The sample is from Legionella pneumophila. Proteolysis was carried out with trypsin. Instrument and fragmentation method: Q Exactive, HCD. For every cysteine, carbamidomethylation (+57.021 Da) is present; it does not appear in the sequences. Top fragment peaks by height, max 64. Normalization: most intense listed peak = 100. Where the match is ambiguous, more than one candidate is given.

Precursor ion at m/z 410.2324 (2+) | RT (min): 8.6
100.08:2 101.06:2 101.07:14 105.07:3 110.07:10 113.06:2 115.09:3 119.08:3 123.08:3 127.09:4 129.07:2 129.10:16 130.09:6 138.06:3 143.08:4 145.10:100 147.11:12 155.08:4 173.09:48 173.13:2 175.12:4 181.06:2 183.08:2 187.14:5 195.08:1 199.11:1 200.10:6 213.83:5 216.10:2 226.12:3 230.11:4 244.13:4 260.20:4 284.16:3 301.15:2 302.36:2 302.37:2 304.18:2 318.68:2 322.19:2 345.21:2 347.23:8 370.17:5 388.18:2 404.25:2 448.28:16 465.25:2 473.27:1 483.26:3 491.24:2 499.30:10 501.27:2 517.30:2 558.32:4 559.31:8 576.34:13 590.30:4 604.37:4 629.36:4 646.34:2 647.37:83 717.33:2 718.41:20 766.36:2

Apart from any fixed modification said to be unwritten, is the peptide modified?
None to report.

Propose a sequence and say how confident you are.
TAAQTSLK (confidence 99%)

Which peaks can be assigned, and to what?
147.11: y1, 260.20: y2, 347.23: y3, 448.28: y4, 576.34: y5, 647.37: y6, 718.41: y7, 173.09: b2, 244.13: b3, 129.10: y1-H2O, 130.09: y1-NH3, 558.32: y5-H2O, 559.31: y5-NH3, 629.36: y6-H2O, 155.08: b2-H2O, 226.12: b3-H2O, 145.10: a2, 115.09: internal AA-CO, 143.08: internal AA, 200.10: internal AQ, 230.11: internal QT, 301.15: internal AQT, 388.18: internal AQTS, 101.07: imm(Q)

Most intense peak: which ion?
That peak, m/z 145.10, is a2: the first 2 residues (TA), charge 1+, minus CO.